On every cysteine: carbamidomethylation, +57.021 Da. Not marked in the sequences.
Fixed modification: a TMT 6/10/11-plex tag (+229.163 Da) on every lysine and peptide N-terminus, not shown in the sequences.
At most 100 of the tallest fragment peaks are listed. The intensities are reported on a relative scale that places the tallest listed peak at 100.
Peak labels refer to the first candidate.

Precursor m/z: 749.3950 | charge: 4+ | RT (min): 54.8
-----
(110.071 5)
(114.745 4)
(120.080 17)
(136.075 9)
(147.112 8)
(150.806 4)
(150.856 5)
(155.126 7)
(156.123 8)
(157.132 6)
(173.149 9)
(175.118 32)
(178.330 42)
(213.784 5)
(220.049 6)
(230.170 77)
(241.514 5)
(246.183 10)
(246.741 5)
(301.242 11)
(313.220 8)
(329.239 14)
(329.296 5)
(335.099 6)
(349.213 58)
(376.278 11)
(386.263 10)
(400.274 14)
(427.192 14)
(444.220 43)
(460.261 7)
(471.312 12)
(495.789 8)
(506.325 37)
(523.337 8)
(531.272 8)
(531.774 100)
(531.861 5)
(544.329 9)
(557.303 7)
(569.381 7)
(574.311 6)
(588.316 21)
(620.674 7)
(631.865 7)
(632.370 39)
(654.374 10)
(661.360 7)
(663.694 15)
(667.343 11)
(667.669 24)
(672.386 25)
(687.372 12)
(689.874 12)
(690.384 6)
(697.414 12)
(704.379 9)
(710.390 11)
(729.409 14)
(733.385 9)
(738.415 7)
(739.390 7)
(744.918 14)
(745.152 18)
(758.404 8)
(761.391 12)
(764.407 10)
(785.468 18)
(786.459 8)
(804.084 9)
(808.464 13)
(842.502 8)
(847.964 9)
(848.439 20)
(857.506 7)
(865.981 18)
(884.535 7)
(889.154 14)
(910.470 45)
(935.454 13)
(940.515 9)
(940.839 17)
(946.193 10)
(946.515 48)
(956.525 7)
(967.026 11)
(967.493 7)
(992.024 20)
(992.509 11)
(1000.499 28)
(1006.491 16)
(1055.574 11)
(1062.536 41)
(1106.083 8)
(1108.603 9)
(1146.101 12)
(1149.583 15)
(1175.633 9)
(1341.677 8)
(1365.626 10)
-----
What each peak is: 175.118 -> y1 +R; 444.220 -> y4 +PGD; 557.303 -> y5 +L; 704.379 -> y6 +F; 761.391 -> y7 +G; 848.439 -> y8 +S; 935.454 -> y9 +S; 1006.491 -> y10 +A; 1365.626 -> y13 +TEE; 910.470 -> y15^2 +PK; 967.026 -> y16^2 +I; 1149.583 -> y19^2 +SYD; 697.414 -> b4; 349.213 -> b4^2; 1062.536 -> b7 +SYD; 531.774 -> b7^2; 1175.633 -> b8 +I; 588.316 -> b8^2; 865.981 -> b11^2 +PKT; 620.674 -> b12^3 +E; 663.694 -> b13^3 +E; 687.372 -> b14^3 +A; 1146.101 -> b17^2 +SSG; 764.407 -> b17^3; 940.839 -> b22^3; 427.192 -> y4-NH3; 1108.603 -> b16-H2O^2; 745.152 -> parent-NH3^4; 120.080 -> immonium F; 136.075 -> immonium Y; 230.170 -> cleaved tag
Putative peptide: RPVDSYDIPKTEEASSGFLPGDR (secure, 99%)
Mods: only the fixed ones; Chemical formula: C126[13C]8H210N32[15N]2O43; Monoisotopic mass: 2993.5500 Da; Error: +0.3 ppm; Share of listed intensity explained: 48%; Observed mass: 2993.551 Da; Residues whose order the peaks leave open: R1-D4, S5-D7, P9-K10, P20-D22
Further peaks fit a co-eluting peptide: VAASNIVQMKDDHDKMFK (4+, m/z 749.17): 376.278 -> y1; 400.274 -> b2; 471.312 -> b3; 672.386 -> b5; 785.468 -> b6; 884.535 -> b7

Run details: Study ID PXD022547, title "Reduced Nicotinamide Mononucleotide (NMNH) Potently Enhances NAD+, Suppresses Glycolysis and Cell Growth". The sample under study is from Homo sapiens. Conditions of this sample: material: cultured cells. Proteolysis was carried out with trypsin. The fragmentation method was HCD, and the measurements were made on Orbitrap Fusion Lumos.